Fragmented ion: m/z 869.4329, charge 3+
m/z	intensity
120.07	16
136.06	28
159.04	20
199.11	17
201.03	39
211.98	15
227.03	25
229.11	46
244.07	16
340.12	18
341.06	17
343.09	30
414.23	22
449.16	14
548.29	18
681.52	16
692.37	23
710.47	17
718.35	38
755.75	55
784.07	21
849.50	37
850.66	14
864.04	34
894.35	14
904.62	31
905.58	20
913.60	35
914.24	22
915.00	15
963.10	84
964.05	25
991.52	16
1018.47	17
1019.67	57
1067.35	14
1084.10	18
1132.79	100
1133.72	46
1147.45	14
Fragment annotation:
- y(3)++, 199.11
- y(5)+, 692.37
- y(8)+, 991.52
- y(13)++, 710.47
- y(14)++, 784.07
- y(15)++, 849.50
- y(16)++, 913.60
- y(17)++, 963.10
- y(18)++, 1019.67
- y(19)++, 1084.10
- y(20)++, 1132.79
- y(20)+++, 755.75
- b(2)+, 229.11
- b(3)+, 343.09
- y(16)-H2O++, 904.62
- a(2)+, 201.03
- imm. F, 120.07
Leading candidate: VENPEIVQMFGGNAEGLER(+10.01)ELEK(+8.01)
Confidence: 99%
Not ruled out: n/a
PTMs: a heavy SILAC label on R19 and a heavy SILAC label on K23
Chemical formula: C99[13C]12H178N24[15N]6O39S
Calculated mass: 2605.2813 Da
Precursor mass error: -1.7 ppm
Intensity explained: 57%
Cleavages seen: 12 of 22
Neutral mass: 2605.277 Da

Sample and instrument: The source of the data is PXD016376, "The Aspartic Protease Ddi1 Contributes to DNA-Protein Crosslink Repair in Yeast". This one is from Saccharomyces cerevisiae. Digestion of the proteins employed trypsin. Mass spectrometer Orbitrap Fusion, fragmentation HCD. Fragment m/z values are accurate only to about 0.5.